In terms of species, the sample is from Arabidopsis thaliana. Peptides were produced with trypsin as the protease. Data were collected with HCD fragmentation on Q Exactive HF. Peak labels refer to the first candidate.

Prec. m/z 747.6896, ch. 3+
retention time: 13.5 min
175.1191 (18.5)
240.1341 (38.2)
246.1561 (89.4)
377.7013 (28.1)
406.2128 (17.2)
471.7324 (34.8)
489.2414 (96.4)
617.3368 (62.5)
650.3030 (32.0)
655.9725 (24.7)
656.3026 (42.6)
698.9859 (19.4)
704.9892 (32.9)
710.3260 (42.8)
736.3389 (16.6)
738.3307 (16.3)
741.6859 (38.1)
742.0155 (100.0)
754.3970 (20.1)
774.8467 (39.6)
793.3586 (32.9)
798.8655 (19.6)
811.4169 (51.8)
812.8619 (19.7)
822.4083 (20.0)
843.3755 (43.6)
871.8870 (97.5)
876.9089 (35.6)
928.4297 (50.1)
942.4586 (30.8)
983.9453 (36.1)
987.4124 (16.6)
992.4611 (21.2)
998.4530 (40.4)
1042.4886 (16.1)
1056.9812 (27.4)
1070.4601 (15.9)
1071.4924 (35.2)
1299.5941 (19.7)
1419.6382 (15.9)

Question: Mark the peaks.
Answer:
* 175.1191 = y1
* 240.1341 = b2-18
* 246.1561 = y2
* 377.7013 = y7^2
* 406.2128 = y8^2
* 471.7324 = y9^2
* 489.2414 = y5
* 617.3368 = y6
* 650.3030 = b11^2
* 704.9892 = y19^3
* 710.3260 = y13^2
* 741.6859 = precursor-18^3
* 742.0155 = precursor-17^3
* 754.3970 = y7
* 774.8467 = y14^2
* 811.4169 = y8
* 812.8619 = b14^2
* 822.4083 = b7
* 843.3755 = y15^2
* 871.8870 = y16^2
* 876.9089 = b15^2
* 928.4297 = y17^2
* 942.4586 = y9
* 983.9453 = y18-17^2
* 992.4611 = y18^2
* 998.4530 = b18^2
* 1042.4886 = b9
* 1056.9812 = y19^2
* 1071.4924 = y10
* 1299.5941 = b11
* 1419.6382 = y13

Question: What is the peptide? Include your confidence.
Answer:
  KEQLGHEGYQEMGHKGGEAR: near certain